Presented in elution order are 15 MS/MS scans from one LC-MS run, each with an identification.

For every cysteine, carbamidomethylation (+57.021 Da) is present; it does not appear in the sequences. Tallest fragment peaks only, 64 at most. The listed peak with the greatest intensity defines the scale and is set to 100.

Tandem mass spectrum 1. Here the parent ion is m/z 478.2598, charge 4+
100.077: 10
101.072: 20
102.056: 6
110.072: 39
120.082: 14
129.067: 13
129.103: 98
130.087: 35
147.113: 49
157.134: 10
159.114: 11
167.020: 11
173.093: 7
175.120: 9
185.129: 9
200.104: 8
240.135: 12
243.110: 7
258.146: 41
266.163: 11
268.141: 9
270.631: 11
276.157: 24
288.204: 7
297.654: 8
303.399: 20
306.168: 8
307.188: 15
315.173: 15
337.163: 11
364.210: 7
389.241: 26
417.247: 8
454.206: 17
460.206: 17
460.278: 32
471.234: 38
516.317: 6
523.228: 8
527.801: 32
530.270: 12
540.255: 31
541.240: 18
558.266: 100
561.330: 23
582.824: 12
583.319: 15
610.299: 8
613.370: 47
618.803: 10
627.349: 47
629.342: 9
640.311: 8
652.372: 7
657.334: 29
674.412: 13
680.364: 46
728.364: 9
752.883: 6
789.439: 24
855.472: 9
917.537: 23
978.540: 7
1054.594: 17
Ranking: {"QRADSVAQHKDITALEK": 0.99}
Intensity explained: 73%
Source protein: NADH dehydrogenase (Ubiquinone) 13 kDa B subunit (ND-13B, Q9VTB4)
Protein's organism: Drosophila melanogaster
Annotated peaks: [(147.113, "y1"), (276.157, "y2"), (389.241, "y3"), (460.278, "y4"), (561.330, "y5"), (674.412, "y6"), (789.439, "y7"), (917.537, "y8"), (1054.594, "y9"), (527.801, "y9 2+"), (627.349, "y11 2+"), (471.234, "b4"), (558.266, "b5"), (657.334, "b6"), (129.103, "y1-H2O"), (130.087, "y1-NH3"), (258.146, "y2-H2O"), (582.824, "y10-H2O 2+"), (583.319, "y10-NH3 2+"), (268.141, "b2-NH3"), (454.206, "b4-NH3"), (540.255, "b5-H2O"), (541.240, "b5-NH3"), (270.631, "b5-H2O 2+"), (640.311, "b6-NH3"), (610.299, "b11-NH3 2+"), (752.883, "b14-NH3 2+"), (101.072, "a1"), (530.270, "a5"), (629.342, "a6"), (157.134, "internal-AL-CO"), (173.093, "internal-TA"), (185.129, "internal-AL"), (200.104, "internal-AQ"), (266.163, "internal-HK"), (337.163, "internal-AQH"), (102.056, "Imm-E"), (110.072, "Imm-H")]

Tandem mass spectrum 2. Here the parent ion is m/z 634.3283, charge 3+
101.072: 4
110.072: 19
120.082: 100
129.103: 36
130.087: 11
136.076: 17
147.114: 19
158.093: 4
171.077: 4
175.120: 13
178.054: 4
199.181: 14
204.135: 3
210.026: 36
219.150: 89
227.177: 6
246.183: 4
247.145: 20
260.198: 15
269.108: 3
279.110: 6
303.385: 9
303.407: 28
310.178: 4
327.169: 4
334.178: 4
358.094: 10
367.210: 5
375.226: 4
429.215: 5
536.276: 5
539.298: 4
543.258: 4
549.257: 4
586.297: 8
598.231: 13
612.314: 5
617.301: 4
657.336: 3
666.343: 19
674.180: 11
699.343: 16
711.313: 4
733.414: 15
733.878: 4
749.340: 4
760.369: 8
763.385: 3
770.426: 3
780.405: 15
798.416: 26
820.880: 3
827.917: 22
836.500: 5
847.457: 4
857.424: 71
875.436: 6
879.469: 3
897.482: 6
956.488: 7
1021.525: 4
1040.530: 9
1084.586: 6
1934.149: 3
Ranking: {"FVSTASSHKVPPCQDLK": 0.99}
Intensity explained: 55%
Source protein: D.melanogaster coding region cloned by GAL4 enhancer trap line (Chchd3, Q24269)
Protein's organism: Drosophila melanogaster
Annotated peaks: [(147.114, "y1"), (260.198, "y2"), (375.226, "y3"), (760.369, "y6"), (857.424, "y7"), (429.215, "y7 2+"), (956.488, "y8"), (1084.586, "y9"), (733.878, "y13 2+"), (827.917, "y15 2+"), (247.145, "b2"), (334.178, "b3"), (129.103, "y1-H2O"), (130.087, "y1-NH3"), (219.150, "a2"), (598.231, "internal-PPCQD"), (711.313, "internal-PPCQDL"), (101.072, "Imm-Q"), (110.072, "Imm-H"), (120.082, "Imm-F")]

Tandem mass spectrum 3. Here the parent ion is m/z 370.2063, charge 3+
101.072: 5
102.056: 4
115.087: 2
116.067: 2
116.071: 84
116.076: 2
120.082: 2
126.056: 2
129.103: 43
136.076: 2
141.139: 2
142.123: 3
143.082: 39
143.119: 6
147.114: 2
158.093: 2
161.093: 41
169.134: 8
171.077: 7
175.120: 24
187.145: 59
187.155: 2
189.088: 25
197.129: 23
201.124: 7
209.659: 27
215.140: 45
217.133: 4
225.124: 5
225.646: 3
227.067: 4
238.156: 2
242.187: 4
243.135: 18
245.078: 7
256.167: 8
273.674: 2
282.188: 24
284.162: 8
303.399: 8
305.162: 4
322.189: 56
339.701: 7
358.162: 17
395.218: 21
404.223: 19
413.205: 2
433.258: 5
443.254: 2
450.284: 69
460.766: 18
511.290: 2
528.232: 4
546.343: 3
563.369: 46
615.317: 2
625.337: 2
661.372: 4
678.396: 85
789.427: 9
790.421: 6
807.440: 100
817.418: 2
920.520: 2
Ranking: {"STIEDIKFR": 0.99}
Intensity explained: 75%
Source protein: Acyl carrier protein (A0A1B2AKC6)
Protein's organism: Drosophila melanogaster
Annotated peaks: [(175.120, "y1"), (322.189, "y2"), (450.284, "y3"), (225.646, "y3 2+"), (563.369, "y4"), (282.188, "y4 2+"), (678.396, "y5"), (339.701, "y5 2+"), (807.440, "y6"), (404.223, "y6 2+"), (920.520, "y7"), (460.766, "y7 2+"), (511.290, "y8 2+"), (189.088, "b2"), (158.093, "y1-NH3"), (305.162, "y2-NH3"), (433.258, "y3-NH3"), (217.133, "y3-NH3 2+"), (546.343, "y4-NH3"), (273.674, "y4-NH3 2+"), (661.372, "y5-NH3"), (789.427, "y6-H2O"), (790.421, "y6-NH3"), (395.218, "y6-H2O 2+"), (171.077, "b2-H2O"), (284.162, "b3-H2O"), (413.205, "b4-H2O"), (528.232, "b5-H2O"), (161.093, "a2"), (187.145, "internal-TI-CO"), (197.129, "internal-TI-H2O"), (215.140, "internal-TI"), (225.124, "internal-IE-H2O"), (227.067, "internal-ED-H2O"), (242.187, "internal-IK"), (243.135, "internal-IE"), (245.078, "internal-ED"), (358.162, "internal-IED"), (102.056, "Imm-E"), (120.082, "Imm-F")]

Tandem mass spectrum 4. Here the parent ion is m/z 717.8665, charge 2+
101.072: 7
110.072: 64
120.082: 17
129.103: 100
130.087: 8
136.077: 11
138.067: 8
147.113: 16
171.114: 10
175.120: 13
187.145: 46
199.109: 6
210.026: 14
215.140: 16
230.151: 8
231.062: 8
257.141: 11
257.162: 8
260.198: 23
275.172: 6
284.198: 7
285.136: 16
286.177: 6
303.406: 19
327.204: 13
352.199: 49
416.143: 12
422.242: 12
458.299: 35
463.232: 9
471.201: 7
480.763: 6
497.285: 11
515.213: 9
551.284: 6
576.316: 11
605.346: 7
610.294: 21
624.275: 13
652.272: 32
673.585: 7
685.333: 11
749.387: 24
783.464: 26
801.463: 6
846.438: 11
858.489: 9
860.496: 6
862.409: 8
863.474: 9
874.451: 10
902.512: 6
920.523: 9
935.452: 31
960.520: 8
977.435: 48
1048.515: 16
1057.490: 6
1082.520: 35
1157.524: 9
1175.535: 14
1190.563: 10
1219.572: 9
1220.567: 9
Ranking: {"DDGQVHPLDPTKL": 0.99}
Intensity explained: 33%
Source protein: GH04973p (Dmel\CG10194, Q9VIV6)
Protein's organism: Drosophila melanogaster
Annotated peaks: [(260.198, "y2"), (458.299, "y4"), (783.464, "y7"), (920.523, "y8"), (231.062, "b2"), (416.143, "b4"), (515.213, "b5"), (652.272, "b6"), (862.409, "b8"), (977.435, "b9"), (1175.535, "b11"), (902.512, "y8-H2O"), (1157.524, "b11-H2O"), (624.275, "a6"), (327.204, "internal-PTK"), (463.232, "internal-HPLD"), (101.072, "Imm-Q"), (110.072, "Imm-H")]

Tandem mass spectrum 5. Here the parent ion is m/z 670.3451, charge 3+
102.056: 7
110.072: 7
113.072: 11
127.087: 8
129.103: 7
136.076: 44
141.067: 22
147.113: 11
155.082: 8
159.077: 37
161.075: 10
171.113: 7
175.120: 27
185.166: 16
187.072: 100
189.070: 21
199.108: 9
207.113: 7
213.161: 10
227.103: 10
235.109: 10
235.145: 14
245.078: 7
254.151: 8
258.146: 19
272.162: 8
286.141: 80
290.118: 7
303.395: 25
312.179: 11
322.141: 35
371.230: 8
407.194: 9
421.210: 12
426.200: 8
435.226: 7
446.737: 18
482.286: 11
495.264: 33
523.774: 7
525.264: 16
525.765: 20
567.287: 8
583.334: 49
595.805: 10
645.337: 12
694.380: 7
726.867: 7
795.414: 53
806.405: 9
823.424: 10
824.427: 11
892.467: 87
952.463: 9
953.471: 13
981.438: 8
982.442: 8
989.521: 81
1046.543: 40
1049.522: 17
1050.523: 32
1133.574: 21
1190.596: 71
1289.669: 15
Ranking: {"GEVLSAYVGSGPPPDTGLHR": 0.99}
Intensity explained: 76%
Source protein: GH25425p (Dmel\CG6180, Q9VK60)
Protein's organism: Drosophila melanogaster
Annotated peaks: [(175.120, "y1"), (312.179, "y2"), (482.286, "y4"), (583.334, "y5"), (795.414, "y7"), (892.467, "y8"), (446.737, "y8 2+"), (989.521, "y9"), (495.264, "y9 2+"), (1046.543, "y10"), (523.774, "y10 2+"), (1133.574, "y11"), (567.287, "y11 2+"), (1190.596, "y12"), (595.805, "y12 2+"), (1289.669, "y13"), (645.337, "y13 2+"), (726.867, "y14 2+"), (187.072, "b2"), (286.141, "b3"), (159.077, "a2"), (258.146, "a3"), (127.087, "internal-GP-CO"), (155.082, "internal-GP"), (171.113, "internal-GL"), (185.166, "internal-VL-CO"), (207.113, "internal-AY-CO"), (213.161, "internal-VL"), (235.109, "internal-AY"), (254.151, "internal-LSA-H2O"), (272.162, "internal-LSA"), (322.141, "internal-SAY"), (371.230, "internal-VLSA"), (407.194, "internal-YVGS"), (421.210, "internal-SAYV"), (435.226, "internal-LSAY"), (102.056, "Imm-E"), (110.072, "Imm-H"), (136.076, "Imm-Y")]
Likely co-fragmented peptide: GMTPEEATEFVK, 2+, precursor 669.82. Ions: y1 147.113, b2 189.070, b3 290.118, y6 694.380, y7 823.424, y8 952.463, y9 1049.522

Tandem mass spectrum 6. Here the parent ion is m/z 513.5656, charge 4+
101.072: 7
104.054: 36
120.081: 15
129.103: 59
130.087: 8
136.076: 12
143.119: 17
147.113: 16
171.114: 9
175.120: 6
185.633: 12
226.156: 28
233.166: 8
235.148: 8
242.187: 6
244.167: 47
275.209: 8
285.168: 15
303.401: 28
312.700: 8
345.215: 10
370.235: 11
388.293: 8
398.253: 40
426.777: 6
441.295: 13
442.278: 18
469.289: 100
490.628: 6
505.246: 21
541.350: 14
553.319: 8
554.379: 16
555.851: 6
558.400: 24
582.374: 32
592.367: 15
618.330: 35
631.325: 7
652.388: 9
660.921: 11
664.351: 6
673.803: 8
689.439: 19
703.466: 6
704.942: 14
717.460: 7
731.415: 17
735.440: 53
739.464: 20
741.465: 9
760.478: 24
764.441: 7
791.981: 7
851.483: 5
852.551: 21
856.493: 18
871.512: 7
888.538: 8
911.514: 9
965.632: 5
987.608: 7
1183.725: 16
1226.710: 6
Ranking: {"RQIALPFRKPLILCTPK": 0.99}
Intensity explained: 56%
Source protein: 2-oxoglutarate dehydrogenase, mitochondrial (Ogdh1, A8JNU6)
Protein's organism: Drosophila melanogaster
Annotated peaks: [(147.113, "y1"), (244.167, "y2"), (345.215, "y3"), (505.246, "y4"), (618.330, "y5"), (731.415, "y6"), (735.440, "y12 2+"), (490.628, "y12 3+"), (791.981, "y13 2+"), (285.168, "b2"), (398.253, "b3"), (469.289, "b4"), (235.148, "b4 2+"), (582.374, "b5"), (555.851, "b9 2+"), (660.921, "b11 2+"), (717.460, "b12 2+"), (129.103, "y1-H2O"), (130.087, "y1-NH3"), (226.156, "y2-H2O"), (441.295, "a4"), (554.379, "a5"), (739.464, "internal-PFRKPL"), (101.072, "Imm-Q"), (120.081, "Imm-F")]
Likely co-fragmented peptide: MPKPVVQAMGILKK, 3+, precursor 513.98. Ions: y2 275.209, y3 388.293, b5 553.319, y5 558.400, b6 652.388, y6 689.439, y7 760.478, b8 851.483, y8 888.538, y9 987.608, y11 1183.725

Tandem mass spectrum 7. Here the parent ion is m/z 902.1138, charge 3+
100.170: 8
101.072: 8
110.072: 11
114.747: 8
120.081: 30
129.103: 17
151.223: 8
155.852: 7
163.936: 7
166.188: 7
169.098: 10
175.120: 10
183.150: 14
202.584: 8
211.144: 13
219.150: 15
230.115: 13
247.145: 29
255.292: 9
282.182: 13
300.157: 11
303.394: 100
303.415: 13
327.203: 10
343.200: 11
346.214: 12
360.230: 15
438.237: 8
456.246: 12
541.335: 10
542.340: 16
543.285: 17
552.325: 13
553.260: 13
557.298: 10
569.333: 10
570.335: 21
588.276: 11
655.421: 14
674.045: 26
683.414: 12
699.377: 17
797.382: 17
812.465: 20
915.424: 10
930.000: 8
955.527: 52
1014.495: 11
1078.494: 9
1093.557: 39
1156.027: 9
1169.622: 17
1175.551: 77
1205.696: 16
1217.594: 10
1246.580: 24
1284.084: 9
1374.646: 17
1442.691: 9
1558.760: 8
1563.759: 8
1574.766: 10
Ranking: {"LPAFQYSSHVSLQAPSGHMWGTFR": 0.90}
Intensity explained: 27%
Source protein: Polymerase (DNA-directed), delta interacting protein 2, isoform B (POLDIP2, Q8IPQ6)
Protein's organism: Drosophila melanogaster
Annotated peaks: [(175.120, "y1"), (797.382, "y6"), (1078.494, "y9"), (1175.551, "y10"), (588.276, "y10 2+"), (1246.580, "y11"), (1374.646, "y12"), (1574.766, "y14"), (211.144, "b2"), (282.182, "b3"), (1217.594, "b11"), (183.150, "a2"), (101.072, "Imm-Q"), (110.072, "Imm-H"), (120.081, "Imm-F")]

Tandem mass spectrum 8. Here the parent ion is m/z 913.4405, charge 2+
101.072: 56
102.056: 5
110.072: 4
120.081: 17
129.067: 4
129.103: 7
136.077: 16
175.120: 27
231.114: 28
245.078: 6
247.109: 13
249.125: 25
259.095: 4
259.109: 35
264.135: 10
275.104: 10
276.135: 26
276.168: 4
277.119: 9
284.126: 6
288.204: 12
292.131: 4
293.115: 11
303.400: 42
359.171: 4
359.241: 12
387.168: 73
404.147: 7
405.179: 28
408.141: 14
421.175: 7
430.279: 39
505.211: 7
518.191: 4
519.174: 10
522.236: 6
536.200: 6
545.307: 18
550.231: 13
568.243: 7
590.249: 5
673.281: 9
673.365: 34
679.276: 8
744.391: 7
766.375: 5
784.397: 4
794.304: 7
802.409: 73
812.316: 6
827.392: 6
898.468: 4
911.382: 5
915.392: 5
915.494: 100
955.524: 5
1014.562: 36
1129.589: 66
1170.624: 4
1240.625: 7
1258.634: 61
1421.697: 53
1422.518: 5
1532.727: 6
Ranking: {"EFQYEDVLEQDAALR": 0.99}
Intensity explained: 83%
Annotated peaks: [(175.120, "y1"), (288.204, "y2"), (359.241, "y3"), (430.279, "y4"), (545.307, "y5"), (673.365, "y6"), (802.409, "y7"), (915.494, "y8"), (1014.562, "y9"), (1129.589, "y10"), (1258.634, "y11"), (1421.697, "y12"), (277.119, "b2"), (405.179, "b3"), (568.243, "b4"), (812.316, "b6"), (911.382, "b7"), (784.397, "y7-H2O"), (898.468, "y8-NH3"), (1240.625, "y11-H2O"), (1532.727, "y13-NH3"), (766.375, "y13-H2O 2+"), (259.109, "b2-H2O"), (387.168, "b3-H2O"), (550.231, "b4-H2O"), (679.276, "b5-H2O"), (794.304, "b6-H2O"), (102.056, "a1"), (249.125, "a2"), (245.078, "internal-ED"), (264.135, "internal-QY-CO"), (275.104, "internal-YE-H2O"), (276.135, "internal-FQ"), (292.131, "internal-QY"), (293.115, "internal-YE"), (408.141, "internal-YED"), (421.175, "internal-QYE"), (536.200, "internal-QYED"), (101.072, "Imm-Q"), (120.081, "Imm-F"), (136.077, "Imm-Y")]

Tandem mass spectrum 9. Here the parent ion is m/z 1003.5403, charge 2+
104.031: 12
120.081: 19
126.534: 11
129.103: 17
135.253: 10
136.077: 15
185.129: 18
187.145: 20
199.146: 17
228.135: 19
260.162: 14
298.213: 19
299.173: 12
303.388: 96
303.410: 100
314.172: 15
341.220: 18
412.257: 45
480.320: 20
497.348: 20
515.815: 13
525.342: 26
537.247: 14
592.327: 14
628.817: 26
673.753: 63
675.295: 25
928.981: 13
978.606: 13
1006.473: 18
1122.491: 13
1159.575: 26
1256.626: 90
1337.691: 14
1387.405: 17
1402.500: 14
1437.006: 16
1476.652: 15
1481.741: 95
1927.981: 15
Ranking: {"ALLNLPQPPQHLFTTCR": 0.90}
Intensity explained: 39%
Source protein: LD36273p (sni, Q9W3H4)
Protein's organism: Drosophila melanogaster
Annotated peaks: [(537.247, "y4"), (1159.575, "y9"), (1256.626, "y10"), (628.817, "y10 2+"), (1481.741, "y12"), (185.129, "b2"), (298.213, "b3"), (412.257, "b4"), (525.342, "b5"), (497.348, "a5"), (341.220, "internal-LLN"), (120.081, "Imm-F")]

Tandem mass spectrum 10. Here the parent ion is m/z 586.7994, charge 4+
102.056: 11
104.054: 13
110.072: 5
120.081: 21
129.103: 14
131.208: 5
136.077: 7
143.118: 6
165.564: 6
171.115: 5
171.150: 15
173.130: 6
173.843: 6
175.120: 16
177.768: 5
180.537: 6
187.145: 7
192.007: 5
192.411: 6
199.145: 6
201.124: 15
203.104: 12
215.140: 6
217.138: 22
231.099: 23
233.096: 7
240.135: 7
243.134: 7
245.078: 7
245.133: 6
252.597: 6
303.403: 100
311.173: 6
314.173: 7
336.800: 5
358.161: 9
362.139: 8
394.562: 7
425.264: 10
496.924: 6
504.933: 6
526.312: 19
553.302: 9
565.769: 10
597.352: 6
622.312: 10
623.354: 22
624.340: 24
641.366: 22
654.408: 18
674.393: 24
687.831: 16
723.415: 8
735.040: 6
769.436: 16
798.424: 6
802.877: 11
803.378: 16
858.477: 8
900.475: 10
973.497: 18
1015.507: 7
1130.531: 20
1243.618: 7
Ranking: {"QKIEAAVTEMIDDMDKTHLR": 0.99}
Intensity explained: 41%
Source protein: GEO08987p1 (Dmel\CG5323, Q7JVK8)
Protein's organism: Drosophila melanogaster
Annotated peaks: [(175.120, "y1"), (425.264, "y3"), (526.312, "y4"), (654.408, "y5"), (769.436, "y6"), (900.475, "y7"), (1015.507, "y8"), (1130.531, "y9"), (565.769, "y9 2+"), (1243.618, "y10"), (622.312, "y10 2+"), (687.831, "y11 2+"), (802.877, "y13 2+"), (641.366, "b6"), (240.135, "b2-NH3"), (553.302, "b5-NH3"), (623.354, "b6-H2O"), (624.340, "b6-NH3"), (314.173, "internal-IEA"), (362.139, "internal-TEM"), (102.056, "Imm-E"), (104.054, "Imm-M"), (110.072, "Imm-H"), (803.378, "y13 2+ isotope")]

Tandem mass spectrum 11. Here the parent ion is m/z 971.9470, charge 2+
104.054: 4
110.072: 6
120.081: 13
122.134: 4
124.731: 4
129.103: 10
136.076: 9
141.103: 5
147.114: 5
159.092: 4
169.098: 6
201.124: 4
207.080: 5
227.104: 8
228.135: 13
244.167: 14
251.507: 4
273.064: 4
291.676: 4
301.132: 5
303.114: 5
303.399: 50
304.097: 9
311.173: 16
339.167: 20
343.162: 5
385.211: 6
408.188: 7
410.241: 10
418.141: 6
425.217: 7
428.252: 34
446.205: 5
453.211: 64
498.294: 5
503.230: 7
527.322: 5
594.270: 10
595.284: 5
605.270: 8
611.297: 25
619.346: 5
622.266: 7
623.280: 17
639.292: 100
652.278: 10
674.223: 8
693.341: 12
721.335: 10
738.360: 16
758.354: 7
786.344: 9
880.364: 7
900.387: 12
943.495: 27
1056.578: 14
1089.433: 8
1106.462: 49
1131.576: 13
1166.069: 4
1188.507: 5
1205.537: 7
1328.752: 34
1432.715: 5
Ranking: {"[Gln->pyro-Glu]-QNINWVVPEGGGGPAYNGM": 0.90}
Intensity explained: 53%
Source protein: Electron transfer flavoprotein-ubiquinone oxidoreductase (Etf-QO, Q7JWF1)
Protein's organism: Drosophila melanogaster
Annotated peaks: [(207.080, "y2"), (652.278, "y6"), (880.364, "y10"), (1106.462, "y12"), (1205.537, "y13"), (339.167, "b3"), (453.211, "b4"), (639.292, "b5"), (738.360, "b6"), (303.114, "y3-H2O"), (304.097, "y3-NH3"), (1089.433, "y12-NH3"), (1188.507, "y13-NH3"), (622.266, "b5-NH3"), (721.335, "b6-NH3"), (311.173, "a3"), (425.217, "a4"), (611.297, "a5"), (141.103, "internal-PA-CO"), (169.098, "internal-PA"), (227.104, "internal-PE"), (228.135, "internal-NI"), (301.132, "internal-NW"), (446.205, "internal-PAYN"), (503.230, "internal-PAYNG"), (104.054, "Imm-M"), (136.076, "Imm-Y"), (159.092, "Imm-W")]

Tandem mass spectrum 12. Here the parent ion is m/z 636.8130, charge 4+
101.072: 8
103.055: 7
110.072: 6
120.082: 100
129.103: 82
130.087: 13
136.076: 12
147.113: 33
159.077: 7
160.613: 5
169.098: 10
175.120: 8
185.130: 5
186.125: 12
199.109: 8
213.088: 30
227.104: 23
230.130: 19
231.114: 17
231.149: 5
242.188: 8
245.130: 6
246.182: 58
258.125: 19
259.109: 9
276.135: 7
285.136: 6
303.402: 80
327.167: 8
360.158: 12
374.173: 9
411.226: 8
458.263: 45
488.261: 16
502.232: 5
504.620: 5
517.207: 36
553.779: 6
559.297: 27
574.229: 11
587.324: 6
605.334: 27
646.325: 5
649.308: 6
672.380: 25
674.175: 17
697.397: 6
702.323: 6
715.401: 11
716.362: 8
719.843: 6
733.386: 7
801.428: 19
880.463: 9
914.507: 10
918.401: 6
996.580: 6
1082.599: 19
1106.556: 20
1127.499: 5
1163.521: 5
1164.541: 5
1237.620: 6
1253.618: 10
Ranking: {"[Gln->pyro-Glu]-QFGSDGKTDMLKFPEFQFPDVK": 0.90}
Intensity explained: 51%
Source protein: ATP synthase-coupling factor 6, mitochondrial (ATPsynCF6, Q24407)
Protein's organism: Drosophila melanogaster
Annotated peaks: [(147.113, "y1"), (246.182, "y2"), (458.263, "y4"), (605.334, "y5"), (733.386, "y6"), (880.463, "y7"), (1106.556, "y9"), (553.779, "y9 2+"), (1253.618, "y10"), (259.109, "b2"), (1163.521, "b11"), (719.843, "b13 2+"), (129.103, "y1-H2O"), (130.087, "y1-NH3"), (587.324, "y5-H2O"), (716.362, "y6-NH3"), (517.207, "b10-NH3 2+"), (231.114, "a2"), (360.158, "internal-DML"), (374.173, "internal-FPE"), (502.232, "internal-PEFQ"), (101.072, "Imm-Q"), (120.082, "Imm-F")]

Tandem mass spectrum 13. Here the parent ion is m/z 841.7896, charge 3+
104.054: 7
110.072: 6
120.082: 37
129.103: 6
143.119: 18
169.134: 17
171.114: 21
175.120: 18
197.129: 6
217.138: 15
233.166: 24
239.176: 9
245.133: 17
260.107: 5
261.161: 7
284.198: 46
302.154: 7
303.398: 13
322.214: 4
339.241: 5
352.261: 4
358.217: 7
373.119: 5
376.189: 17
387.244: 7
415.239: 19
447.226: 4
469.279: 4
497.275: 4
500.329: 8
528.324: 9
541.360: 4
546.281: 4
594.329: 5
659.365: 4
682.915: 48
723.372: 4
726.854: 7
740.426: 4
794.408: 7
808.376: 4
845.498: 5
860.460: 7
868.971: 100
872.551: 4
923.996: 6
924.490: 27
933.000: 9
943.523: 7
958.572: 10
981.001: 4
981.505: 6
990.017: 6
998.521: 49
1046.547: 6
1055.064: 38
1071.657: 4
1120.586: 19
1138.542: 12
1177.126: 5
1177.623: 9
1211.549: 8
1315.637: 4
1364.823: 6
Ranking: {"GILMLMQPCDHIIEIAFPLRR": 0.99}
Intensity explained: 72%
Source protein: Glutamate dehydrogenase, mitochondrial (Gdh, P54385)
Protein's organism: Drosophila melanogaster
Annotated peaks: [(175.120, "y1"), (541.360, "y4"), (872.551, "y7"), (1364.823, "y11"), (682.915, "y11 2+"), (740.426, "y12 2+"), (868.971, "y14 2+"), (933.000, "y15 2+"), (998.521, "y16 2+"), (1055.064, "y17 2+"), (1120.586, "y18 2+"), (1177.126, "y19 2+"), (171.114, "b2"), (284.198, "b3"), (415.239, "b4"), (528.324, "b5"), (659.365, "b6"), (860.460, "y14-NH3 2+"), (923.996, "y15-H2O 2+"), (924.490, "y15-NH3 2+"), (1046.547, "y17-NH3 2+"), (143.119, "a2"), (387.244, "a4"), (500.329, "a5"), (217.138, "internal-LM-CO"), (245.133, "internal-LM"), (260.107, "internal-MQ"), (358.217, "internal-ILM"), (373.119, "internal-PCD"), (104.054, "Imm-M"), (110.072, "Imm-H"), (120.082, "Imm-F"), (1177.623, "y19 2+ isotope")]

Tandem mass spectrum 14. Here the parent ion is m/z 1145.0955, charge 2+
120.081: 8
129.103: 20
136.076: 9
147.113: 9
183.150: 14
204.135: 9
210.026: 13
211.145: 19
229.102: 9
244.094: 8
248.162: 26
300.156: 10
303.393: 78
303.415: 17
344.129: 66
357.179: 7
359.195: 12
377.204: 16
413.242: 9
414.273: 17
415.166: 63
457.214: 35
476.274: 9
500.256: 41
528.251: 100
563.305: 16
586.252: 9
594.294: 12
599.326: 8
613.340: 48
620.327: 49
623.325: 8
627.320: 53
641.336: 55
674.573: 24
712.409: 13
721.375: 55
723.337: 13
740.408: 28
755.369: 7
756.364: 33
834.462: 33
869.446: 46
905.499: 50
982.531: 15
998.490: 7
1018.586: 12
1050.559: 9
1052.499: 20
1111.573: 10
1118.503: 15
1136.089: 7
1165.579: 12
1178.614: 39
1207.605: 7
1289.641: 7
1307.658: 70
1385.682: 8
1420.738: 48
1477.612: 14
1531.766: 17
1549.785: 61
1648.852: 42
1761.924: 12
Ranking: {"LPMDALVEIECIALTGSVETK": 0.99}
Intensity explained: 77%
Source protein: RutC family protein UK114 (UK114, Q9V3W0)
Protein's organism: Drosophila melanogaster
Annotated peaks: [(147.113, "y1"), (248.162, "y2"), (377.204, "y3"), (476.274, "y4"), (563.305, "y5"), (620.327, "y6"), (721.375, "y7"), (834.462, "y8"), (905.499, "y9"), (1018.586, "y10"), (1178.614, "y11"), (1307.658, "y12"), (1420.738, "y13"), (1549.785, "y14"), (1648.852, "y15"), (1761.924, "y16"), (211.145, "b2"), (457.214, "b4"), (528.251, "b5"), (641.336, "b6"), (740.408, "b7"), (869.446, "b8"), (982.531, "b9"), (1111.573, "b10"), (129.103, "y1-H2O"), (359.195, "y3-H2O"), (1289.641, "y12-H2O"), (1531.766, "y14-H2O"), (623.325, "b6-H2O"), (183.150, "a2"), (500.256, "a5"), (613.340, "a6"), (712.409, "a7"), (1136.089, "p-H2O 2+"), (229.102, "internal-PM"), (300.156, "internal-DAL"), (344.129, "internal-PMD"), (413.242, "internal-ALVE"), (415.166, "internal-PMDA"), (627.320, "internal-PMDALV")]

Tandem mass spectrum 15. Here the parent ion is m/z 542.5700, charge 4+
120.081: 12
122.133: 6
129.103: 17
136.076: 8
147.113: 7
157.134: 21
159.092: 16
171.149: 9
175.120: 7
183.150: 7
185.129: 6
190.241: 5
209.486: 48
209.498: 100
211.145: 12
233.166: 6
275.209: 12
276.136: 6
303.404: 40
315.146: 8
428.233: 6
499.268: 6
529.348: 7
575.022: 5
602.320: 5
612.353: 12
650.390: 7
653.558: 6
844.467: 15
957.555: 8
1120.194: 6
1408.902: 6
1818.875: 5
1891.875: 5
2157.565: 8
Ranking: {"ALWGALPLLGFAIGHFLDKK": 0.90}
Intensity explained: 35%
Source protein: NADH dehydrogenase [ubiquinone] 1 beta subcomplex subunit 1 (ND-MNLL, Q9W3N7)
Protein's organism: Drosophila melanogaster
Annotated peaks: [(147.113, "y1"), (275.209, "y2"), (650.390, "y5"), (844.467, "y7"), (957.555, "y8"), (185.129, "b2"), (428.233, "b4"), (499.268, "b5"), (612.353, "b6"), (129.103, "y1-H2O"), (157.134, "a2"), (276.136, "internal-GFA"), (315.146, "internal-WGA"), (120.081, "Imm-F"), (159.092, "Imm-W")]

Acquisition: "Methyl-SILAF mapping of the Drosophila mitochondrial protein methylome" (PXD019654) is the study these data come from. Source organism: Drosophila melanogaster. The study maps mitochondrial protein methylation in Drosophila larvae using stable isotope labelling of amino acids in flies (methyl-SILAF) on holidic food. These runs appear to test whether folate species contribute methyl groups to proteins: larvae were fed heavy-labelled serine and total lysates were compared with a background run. Cleavage enzyme: trypsin. Peptides were fragmented with HCD.